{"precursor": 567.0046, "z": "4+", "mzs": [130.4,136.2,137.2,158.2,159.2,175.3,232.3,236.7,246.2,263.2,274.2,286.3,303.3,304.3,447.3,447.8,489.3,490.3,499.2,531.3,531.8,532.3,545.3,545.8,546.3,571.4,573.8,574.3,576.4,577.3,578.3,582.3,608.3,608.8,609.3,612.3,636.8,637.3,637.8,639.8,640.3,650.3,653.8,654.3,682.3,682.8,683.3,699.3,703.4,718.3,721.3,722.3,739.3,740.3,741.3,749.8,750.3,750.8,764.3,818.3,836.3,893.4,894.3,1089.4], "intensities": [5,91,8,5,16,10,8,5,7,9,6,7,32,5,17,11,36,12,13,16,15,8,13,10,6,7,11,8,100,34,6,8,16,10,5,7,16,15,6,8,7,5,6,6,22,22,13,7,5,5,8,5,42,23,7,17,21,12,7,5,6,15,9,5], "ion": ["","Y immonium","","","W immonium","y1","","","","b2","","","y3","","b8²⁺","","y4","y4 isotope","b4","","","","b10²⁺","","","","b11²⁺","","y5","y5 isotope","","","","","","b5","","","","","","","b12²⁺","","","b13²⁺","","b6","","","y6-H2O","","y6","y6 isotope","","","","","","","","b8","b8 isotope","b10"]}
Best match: DM(ox)VHISHGPVGC(cam)GYYSWAGR
Certainty: 99%
Chemical formula: C99H141N29O29S2; Monoisotopic mass: 2263.9891 Da; Mass error: +0.1 ppm; Bonds covered: 14 of 19; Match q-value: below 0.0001; Observed mass: 2263.989 Da; Stretches of unproven order: D1-M2, V3-H4, H7-G8, P9-V10, A18-G19

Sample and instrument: Organism: Trichodesmium erythraeum IMS101. Digestion protease: trypsin. The instrument in this experiment was Orbitrap Fusion. Fragment masses are of low resolution, good to about 0.5 m/z.